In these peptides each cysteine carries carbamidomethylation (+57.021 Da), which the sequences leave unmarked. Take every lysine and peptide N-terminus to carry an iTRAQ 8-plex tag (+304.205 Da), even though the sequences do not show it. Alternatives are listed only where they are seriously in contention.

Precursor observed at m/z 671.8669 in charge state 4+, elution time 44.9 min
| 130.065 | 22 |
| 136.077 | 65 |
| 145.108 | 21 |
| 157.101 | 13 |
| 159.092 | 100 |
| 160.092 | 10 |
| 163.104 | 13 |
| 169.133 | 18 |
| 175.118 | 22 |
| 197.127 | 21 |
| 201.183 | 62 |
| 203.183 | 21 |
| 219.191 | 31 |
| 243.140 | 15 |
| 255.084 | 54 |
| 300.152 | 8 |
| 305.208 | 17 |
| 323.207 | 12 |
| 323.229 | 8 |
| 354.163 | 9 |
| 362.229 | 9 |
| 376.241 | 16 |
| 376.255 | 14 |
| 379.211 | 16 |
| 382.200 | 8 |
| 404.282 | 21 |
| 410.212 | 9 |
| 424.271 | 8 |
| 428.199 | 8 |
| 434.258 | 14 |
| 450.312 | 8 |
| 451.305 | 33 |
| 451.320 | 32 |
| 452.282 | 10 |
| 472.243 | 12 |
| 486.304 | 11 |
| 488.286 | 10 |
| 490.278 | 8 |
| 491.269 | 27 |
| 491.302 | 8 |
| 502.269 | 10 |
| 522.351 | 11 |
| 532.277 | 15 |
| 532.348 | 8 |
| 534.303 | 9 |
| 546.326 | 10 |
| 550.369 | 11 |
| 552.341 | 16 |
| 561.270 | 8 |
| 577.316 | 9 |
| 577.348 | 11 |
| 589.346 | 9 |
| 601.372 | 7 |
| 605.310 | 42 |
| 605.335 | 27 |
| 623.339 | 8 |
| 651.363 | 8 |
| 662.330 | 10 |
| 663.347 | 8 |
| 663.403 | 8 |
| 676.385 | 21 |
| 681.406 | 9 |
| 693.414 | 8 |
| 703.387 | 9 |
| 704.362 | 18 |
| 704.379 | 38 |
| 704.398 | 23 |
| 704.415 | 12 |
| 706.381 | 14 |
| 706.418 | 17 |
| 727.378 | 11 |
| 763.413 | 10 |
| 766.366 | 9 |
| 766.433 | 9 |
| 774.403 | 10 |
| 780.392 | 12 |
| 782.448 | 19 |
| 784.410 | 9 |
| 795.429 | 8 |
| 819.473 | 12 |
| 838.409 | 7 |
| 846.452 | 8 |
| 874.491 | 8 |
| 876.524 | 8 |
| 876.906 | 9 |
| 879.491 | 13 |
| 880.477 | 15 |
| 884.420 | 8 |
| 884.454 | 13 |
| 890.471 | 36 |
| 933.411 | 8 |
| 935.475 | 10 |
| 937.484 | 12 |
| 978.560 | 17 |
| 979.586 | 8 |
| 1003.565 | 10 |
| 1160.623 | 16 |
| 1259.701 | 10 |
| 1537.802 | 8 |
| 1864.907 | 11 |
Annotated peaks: y1 +K at 451.320, y3 +ET at 681.406, y4 +T at 782.448, y6 +PV at 978.560, y7++ +L at 546.326, b1 +A at 376.255, b2 +D at 491.269, b3 +N at 605.310, b4 +V at 704.379, b5 +W at 890.471, b6 +L at 1003.565, y3-H2O at 663.403, a3 at 577.316, a4 at 676.385, imm. Y at 136.077, imm. W at 159.092, cleaved tag at 305.208
Best candidate: ADNVWLAAEGVYLPVTETK (prob. 0.99)
PTMs: only the fixed ones
Molecular formula: C109[13C]14H194N28[15N]2O36
Error: -11.1 ppm
Backbone bonds with an ion: 11 of 18
Protein match: MIR domain-containing protein (Ahy_A10g048329, A0A445B4X8)
Location: 204-222
Protein's organism: Arachis hypogaea
Neutral mass: 2683.438 Da

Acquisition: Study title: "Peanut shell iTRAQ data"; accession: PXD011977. The sample material stems from Arachis hypogaea. Conditions of this sample: run type: fraction series; material: shell; extract: high-pH reversed-phase peptide fraction; itraq channels: mixed treatment conditions. The proteins had been digested by trypsin. Instrument of acquisition: TripleTOF 5600.